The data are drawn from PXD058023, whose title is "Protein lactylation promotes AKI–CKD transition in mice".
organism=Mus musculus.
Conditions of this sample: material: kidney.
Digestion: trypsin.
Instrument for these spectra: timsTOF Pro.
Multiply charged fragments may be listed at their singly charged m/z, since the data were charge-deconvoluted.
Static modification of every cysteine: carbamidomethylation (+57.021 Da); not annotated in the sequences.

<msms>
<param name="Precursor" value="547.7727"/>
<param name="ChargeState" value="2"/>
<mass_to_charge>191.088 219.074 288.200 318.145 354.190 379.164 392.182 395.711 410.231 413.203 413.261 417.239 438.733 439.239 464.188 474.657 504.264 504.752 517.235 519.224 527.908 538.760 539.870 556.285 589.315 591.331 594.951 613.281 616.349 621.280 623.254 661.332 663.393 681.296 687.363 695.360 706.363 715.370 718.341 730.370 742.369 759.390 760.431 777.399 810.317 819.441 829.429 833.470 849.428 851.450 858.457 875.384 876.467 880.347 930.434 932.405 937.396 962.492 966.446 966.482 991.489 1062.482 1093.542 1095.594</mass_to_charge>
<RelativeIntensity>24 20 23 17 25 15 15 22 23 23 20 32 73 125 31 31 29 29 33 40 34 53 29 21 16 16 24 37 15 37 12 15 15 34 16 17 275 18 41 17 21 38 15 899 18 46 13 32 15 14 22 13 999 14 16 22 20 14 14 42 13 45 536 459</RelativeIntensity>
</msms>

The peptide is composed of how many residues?
Residue count: 9.

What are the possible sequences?
SMVADK[+86.0368]TEK
Match confidence: 0.85
Not ruled out: none

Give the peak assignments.
191.088  a2
318.145  b3
438.733  y7^2
504.264  y8^2
538.760  precursor-H2O^2
591.331  y4
706.363  y5
718.341  b6
759.390  y6-H2O
777.399  y6
858.457  y7-H2O
876.467  y7
930.434  b8-H2O